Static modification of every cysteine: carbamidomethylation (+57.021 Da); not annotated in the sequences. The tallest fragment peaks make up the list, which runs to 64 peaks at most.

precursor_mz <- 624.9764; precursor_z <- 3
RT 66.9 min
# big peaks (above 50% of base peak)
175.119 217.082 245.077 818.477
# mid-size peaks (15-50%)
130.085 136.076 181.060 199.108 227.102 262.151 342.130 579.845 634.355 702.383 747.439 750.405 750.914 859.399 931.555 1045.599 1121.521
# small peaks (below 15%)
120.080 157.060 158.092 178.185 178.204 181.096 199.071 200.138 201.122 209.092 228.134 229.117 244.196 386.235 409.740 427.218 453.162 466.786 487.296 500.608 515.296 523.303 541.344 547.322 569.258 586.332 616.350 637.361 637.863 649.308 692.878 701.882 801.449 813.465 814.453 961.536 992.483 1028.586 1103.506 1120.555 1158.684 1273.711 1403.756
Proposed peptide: DEEPEDINIAISK(+28.03)ESR
ID confidence: 0.90
Runners-up: -
Mass error: -2.1 ppm | Explained intensity: 71% | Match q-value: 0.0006
Peak identities: a2+ (217.08), b2+ (245.08), y7+ (818.48), y1+ (175.12), internal PED (342.13), y9+ (1045.60), y2+ (262.15), y5+ (634.36), y10++ (579.85), y6+ (747.44), internal EP-CO (199.11), y8+ (931.56), y13++ 13C (750.91), y12++ 13C (702.38), y13++ (750.41), internal EP (227.10), y9++ (523.30), y12++ (701.88), internal PEDIN (569.26), y7++ (409.74), y11+ (1273.71), y11++ 13C (637.86), internal IS (201.12), internal IN (228.13), internal IN-CO (200.14), internal EP-H2O (209.09), y10+ (1158.68), y11++ (637.36), y1-NH3+ (158.09), b4-H2O+ (453.16), y9-NH3+ (1028.59), y12-H2O++ (692.88), internal DI (229.12), y13+++ (500.61), y4+ (547.32), y7-NH3+ (801.45)

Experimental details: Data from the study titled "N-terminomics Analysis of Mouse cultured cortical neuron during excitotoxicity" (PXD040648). The sample analysed here came from Mus musculus. Sample conditions: strain: C57BL/6; material: primary cortical neurons (embryonic, 7 days in vitro); medium: neurobasal medium with B27; extract: N-terminal peptide enrichment (TAILS); fraction: fraction 1. Protein cleavage by trypsin. Fragmentation: HCD; instrument: LTQ Orbitrap.